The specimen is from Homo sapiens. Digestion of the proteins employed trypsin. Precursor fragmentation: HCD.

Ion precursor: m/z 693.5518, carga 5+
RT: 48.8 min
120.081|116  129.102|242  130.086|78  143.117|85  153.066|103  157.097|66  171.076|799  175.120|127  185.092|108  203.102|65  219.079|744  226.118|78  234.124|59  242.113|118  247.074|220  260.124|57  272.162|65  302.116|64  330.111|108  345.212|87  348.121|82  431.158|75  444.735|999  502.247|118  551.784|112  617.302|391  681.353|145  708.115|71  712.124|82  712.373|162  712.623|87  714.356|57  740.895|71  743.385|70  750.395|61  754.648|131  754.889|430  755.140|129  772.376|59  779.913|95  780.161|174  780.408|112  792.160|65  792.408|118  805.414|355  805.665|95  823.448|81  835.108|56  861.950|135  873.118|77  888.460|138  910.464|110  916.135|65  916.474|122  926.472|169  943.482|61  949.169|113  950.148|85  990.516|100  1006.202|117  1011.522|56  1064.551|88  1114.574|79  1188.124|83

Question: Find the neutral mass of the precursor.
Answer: From (m/z − 1.00728) × 5 we get 3462.723 Da.

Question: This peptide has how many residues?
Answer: It contains 30 residues.

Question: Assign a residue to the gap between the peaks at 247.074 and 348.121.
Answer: Gap 101.047: threonine (T), residue mass 101.048.

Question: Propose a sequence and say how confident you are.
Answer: DMTTGIVENKFTFKELTFKMVDVGGQRSER
Reliability: 99%

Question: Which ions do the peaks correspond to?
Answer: {"444.735": "y8²⁺", "219.079": "a2", "754.889": "y13²⁺", "617.302": "y11²⁺", "805.414": "y14²⁺", "129.102": "internal-VG-CO", "247.074": "b2", "926.472": "y16²⁺", "681.353": "y12²⁺", "888.460": "y8", "861.950": "y15²⁺", "175.120": "y1", "916.474": "y23³⁺ M+1", "792.408": "y20³⁺", "242.113": "internal-TTG-H2O", "502.247": "y9²⁺", "120.081": "immonium F", "949.169": "y24³⁺", "551.784": "y10²⁺", "185.092": "internal-TT-H2O", "330.111": "b3-H2O", "990.516": "y17²⁺", "1188.124": "y20²⁺", "348.121": "b3", "1114.574": "y19²⁺", "873.118": "y22³⁺", "431.158": "b4-H2O", "743.385": "y19³⁺", "157.097": "internal-VG", "916.135": "y23³⁺", "272.162": "internal-TGI", "203.102": "internal-TT", "772.376": "y7-NH3", "714.356": "y6-H2O", "260.124": "internal-TTG", "835.108": "y21³⁺"}

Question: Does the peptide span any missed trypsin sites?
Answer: Yes, 4; the enzyme did not cut after K10, K14, K19 and R27.

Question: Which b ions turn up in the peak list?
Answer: b2 and b3.

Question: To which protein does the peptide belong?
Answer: Guanine nucleotide-binding protein G(z) subunit alpha (GNAZ, P19086), residues 180 to 209.